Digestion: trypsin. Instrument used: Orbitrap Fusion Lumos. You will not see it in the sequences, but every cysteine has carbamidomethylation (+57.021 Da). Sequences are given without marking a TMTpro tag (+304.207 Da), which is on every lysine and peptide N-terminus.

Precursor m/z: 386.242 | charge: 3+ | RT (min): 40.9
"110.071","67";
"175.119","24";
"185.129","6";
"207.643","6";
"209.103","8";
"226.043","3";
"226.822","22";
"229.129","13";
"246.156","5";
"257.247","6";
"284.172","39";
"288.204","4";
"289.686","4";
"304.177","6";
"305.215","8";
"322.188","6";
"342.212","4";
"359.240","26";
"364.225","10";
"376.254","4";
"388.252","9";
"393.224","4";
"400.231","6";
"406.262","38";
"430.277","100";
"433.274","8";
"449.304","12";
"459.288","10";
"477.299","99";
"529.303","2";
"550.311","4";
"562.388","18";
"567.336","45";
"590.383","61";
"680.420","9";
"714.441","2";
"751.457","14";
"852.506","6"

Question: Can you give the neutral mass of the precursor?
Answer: Applying (m/z − 1.00728) × 3 yields 1155.704 Da.

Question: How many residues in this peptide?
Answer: 8 residues long.

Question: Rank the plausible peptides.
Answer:
1) TAIHALAR	secure

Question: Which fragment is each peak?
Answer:
y4	430.277
b2	477.299
imm H	110.071
b3	590.383
y5	567.336
y5(2+)	284.172
b1	406.262
y3	359.240
y1	175.119
a3	562.388
y7	751.457
y2-NH3	229.129
a2	449.304
b4(2+)	364.225
b2-H2O	459.288
y6	680.420
int. HA	209.103
cleaved tag	305.215
int. AIH	322.188
int. AI	185.129
y2	246.156
y5-NH3	550.311
int. AIHA	393.224
y3-NH3	342.212